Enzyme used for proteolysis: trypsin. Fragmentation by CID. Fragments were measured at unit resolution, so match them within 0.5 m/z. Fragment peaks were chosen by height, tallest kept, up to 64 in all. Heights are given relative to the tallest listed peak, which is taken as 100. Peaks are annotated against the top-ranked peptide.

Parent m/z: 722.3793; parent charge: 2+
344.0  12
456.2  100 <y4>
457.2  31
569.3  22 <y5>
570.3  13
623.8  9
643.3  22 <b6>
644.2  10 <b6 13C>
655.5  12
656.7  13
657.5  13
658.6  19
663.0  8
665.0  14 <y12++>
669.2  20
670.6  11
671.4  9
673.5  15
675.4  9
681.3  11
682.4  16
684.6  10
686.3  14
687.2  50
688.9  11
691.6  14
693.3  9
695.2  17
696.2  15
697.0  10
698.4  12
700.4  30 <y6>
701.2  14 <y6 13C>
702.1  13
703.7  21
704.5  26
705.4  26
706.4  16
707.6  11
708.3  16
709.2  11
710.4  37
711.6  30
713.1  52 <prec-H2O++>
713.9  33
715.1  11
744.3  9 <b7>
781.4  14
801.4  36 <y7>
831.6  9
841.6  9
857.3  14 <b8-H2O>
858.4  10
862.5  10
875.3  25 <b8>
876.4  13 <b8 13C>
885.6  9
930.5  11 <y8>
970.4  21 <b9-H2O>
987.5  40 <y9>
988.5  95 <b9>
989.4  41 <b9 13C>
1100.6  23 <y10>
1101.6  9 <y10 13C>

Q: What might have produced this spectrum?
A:
1. DEVIGETMIPLAR | almost certain